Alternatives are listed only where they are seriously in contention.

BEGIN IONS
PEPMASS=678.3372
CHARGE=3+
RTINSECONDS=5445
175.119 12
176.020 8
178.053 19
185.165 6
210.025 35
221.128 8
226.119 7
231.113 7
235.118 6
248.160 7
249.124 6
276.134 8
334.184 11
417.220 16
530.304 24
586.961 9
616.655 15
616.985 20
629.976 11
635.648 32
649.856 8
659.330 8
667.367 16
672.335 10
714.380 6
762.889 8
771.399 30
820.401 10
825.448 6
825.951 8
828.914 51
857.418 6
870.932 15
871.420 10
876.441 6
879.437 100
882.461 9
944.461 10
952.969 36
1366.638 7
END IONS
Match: GAFTDNERIFSQHLQNR (prob. 0.99)
Chemical formula: C87H133N29O28; Theoretical neutral mass: 2031.9875 Da; Cleavages seen: 12 of 16; Source protein: Presequence protease, mitochondrial (PITRM1, Q5JRX3); Location: 208-224; Species: Homo sapiens
Labelled peaks:
y1 175.119
y3 417.220
y4 530.304
y5 667.367
y5++ 334.184
y7 882.461
y10++ 649.856
y11++ 714.380
y12++ 771.399
y13++ 828.914
y14++ 879.437
y15++ 952.969
y15+++ 635.648
y16+++ 659.330
b3 276.134
b12 1366.638
y12-NH3++ 762.889
y13-NH3++ 820.401
y14-NH3++ 870.932
y15-NH3++ 944.461
p-H2O+++ 672.335
internal-FT-CO 221.128
internal-FT-H2O 231.113
internal-FT 249.124

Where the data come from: Species in the dataset: Homo sapiens and Mus musculus. Proteolysis was carried out with trypsin. Acquisition instrument: Q Exactive.